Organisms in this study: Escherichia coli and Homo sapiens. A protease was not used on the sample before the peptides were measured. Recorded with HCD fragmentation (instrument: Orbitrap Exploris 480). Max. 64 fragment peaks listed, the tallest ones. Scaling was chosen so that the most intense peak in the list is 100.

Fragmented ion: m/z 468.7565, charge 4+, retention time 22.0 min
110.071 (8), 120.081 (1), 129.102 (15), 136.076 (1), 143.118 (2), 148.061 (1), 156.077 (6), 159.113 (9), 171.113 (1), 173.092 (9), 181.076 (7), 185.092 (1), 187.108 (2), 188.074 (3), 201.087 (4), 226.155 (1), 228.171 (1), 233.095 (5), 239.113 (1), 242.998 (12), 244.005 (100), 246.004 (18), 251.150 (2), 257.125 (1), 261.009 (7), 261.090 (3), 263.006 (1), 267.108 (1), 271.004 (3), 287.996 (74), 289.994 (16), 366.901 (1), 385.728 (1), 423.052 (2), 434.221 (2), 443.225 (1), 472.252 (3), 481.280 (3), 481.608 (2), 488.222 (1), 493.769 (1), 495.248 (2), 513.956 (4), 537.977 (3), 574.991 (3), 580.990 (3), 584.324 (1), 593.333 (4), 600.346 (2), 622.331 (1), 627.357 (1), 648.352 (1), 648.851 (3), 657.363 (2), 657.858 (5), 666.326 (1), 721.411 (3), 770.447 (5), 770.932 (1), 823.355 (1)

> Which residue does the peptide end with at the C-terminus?
That is histidine (H).

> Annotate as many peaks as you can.
ion	m/z
Imm-H	110.071
y1	156.077
a2	233.095
y2-H2O	239.113
y2	257.125
b2	261.090
y7^2	385.728
y4	472.252
y14^3	481.280
y16^3	537.977
y17^3	580.990
y12-H2O^2	584.324
y12^2	593.333
y5	600.346
y13-H2O^2	648.352
y13-NH3^2	648.851
y13^2	657.363
y14^2	721.411
y7	770.447

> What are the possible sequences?
MEAVKQGSATVGLKSKTH (99%)

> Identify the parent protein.
Proteasome subunit alpha type-1 (PSMA1, P25786, Homo sapiens), residues 26 to 43.

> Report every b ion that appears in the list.
b2.

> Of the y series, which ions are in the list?
y1, y2, y4, y5, y7, y12, y13, y14, y16 and y17.